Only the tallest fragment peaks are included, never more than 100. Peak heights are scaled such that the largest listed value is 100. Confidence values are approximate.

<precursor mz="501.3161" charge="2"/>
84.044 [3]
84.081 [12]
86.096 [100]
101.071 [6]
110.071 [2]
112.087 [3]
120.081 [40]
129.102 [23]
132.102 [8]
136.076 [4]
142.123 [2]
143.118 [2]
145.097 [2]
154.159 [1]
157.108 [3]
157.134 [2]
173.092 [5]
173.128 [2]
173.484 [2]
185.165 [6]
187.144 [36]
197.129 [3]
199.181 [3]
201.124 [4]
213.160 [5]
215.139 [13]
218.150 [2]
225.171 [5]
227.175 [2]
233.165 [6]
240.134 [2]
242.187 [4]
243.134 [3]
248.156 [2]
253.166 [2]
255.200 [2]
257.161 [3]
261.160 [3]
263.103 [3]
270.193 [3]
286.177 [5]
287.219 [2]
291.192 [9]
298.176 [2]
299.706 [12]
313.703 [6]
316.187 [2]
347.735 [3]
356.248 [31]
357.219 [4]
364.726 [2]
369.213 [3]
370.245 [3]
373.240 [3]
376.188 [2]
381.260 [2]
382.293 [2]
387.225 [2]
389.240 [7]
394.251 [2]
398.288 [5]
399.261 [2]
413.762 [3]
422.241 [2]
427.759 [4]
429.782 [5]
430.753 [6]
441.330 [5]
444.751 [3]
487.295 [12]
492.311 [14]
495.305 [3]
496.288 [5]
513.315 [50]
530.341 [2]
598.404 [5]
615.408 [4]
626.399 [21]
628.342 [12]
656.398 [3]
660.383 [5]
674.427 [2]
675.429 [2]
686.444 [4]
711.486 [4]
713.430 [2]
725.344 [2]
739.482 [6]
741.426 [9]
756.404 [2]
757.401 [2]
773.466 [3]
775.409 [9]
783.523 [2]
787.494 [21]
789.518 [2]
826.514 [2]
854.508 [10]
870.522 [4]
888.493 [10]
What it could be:
1) TLTAIIKEI, 99%
Mods: none; Elemental formula: C46H84N10O14; Monoisotopic mass: 1000.6168 Da; Precursor mass error: +0.8 ppm; Share of listed intensity explained: 36%; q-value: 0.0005; Protein match: Protein Lines homolog 1 (LINS1, Q8NG48); Species: Homo sapiens; Precursor neutral mass: 1000.618 Da; Residues the ladder does not order: T1-L2, K7-E8
Fragment ions:
immonium E-H2O: 84.044
immonium K-NH3: 84.081
immonium L/I: 86.096
y1: 132.102
a2: 187.144
b2-H2O: 197.129
b2: 215.139
y2-H2O: 243.134
internal LTA: 286.177
b3-H2O: 298.176
b3: 316.187
b4-H2O: 369.213
b4: 387.225
y3: 389.240
y7++: 394.251
internal LTAI: 399.261
p-H2O++: 492.311
y5: 615.408
y6: 686.444
y7: 787.494
b8: 870.522

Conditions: Taxonomy: Homo sapiens. Sample details: run type: fraction series; strain: SK-N-MC expressing HLA-A*02:01; material: cells; health: Ewing sarcoma; treatment: interferon gamma; dose: 100 IU/mL; time: 24 h; extract: HLA class I peptides (bb7.2 immunoprecipitation); fraction: 10. A protease was not used on the sample before the peptides were measured. Instrument used: Orbitrap Fusion. Fragmentation used: HCD.